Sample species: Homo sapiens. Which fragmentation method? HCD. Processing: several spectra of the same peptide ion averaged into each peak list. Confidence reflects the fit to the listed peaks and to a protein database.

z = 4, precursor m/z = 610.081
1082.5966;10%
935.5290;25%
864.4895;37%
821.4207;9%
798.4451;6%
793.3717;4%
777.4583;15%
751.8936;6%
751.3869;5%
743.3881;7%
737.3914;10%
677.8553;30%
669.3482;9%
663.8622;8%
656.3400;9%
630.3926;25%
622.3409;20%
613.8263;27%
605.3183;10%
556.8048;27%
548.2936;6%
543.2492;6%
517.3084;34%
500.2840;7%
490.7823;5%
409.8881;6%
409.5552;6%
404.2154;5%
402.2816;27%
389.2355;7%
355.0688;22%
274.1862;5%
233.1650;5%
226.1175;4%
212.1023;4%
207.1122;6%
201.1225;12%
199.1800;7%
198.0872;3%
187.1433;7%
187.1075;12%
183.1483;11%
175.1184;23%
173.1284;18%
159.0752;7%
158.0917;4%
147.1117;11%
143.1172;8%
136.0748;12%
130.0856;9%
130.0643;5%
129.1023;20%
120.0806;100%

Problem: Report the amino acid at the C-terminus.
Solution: Arginine (R).

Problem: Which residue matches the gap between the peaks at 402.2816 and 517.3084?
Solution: A gap of 115.0268 fits aspartate (D), residue mass 115.0269.

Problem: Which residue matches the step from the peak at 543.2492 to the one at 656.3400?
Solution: For a gap of 113.0908, the match is leucine or isoleucine (L/I), with residue mass 113.0841.

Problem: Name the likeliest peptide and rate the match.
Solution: {"EREQIMVLNNKFASFIDKVR": 0.99}

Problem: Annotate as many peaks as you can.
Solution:
- 175.12: y1
- 274.19: y2
- 402.28: y3
- 517.31: y4
- 630.39: y5
- 777.46: y6
- 389.24: y6^2
- 864.49: y7
- 935.53: y8
- 1082.60: y9
- 543.25: b4
- 656.34: b5
- 751.89: b12^2
- 158.09: y1-NH3
- 669.35: b11-H2O^2
- 743.39: b12-NH3^2
- 159.08: int. AS
- 120.08: immonium F

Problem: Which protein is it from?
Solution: Keratin, type II cytoskeletal 1b (KRT77, Q7Z794), residues 164 to 183.

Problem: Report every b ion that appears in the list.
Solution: b4, b5 and b12.

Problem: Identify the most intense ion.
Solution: m/z 120.0806 is labelled immonium F, which refers to the immonium ion of phenylalanine.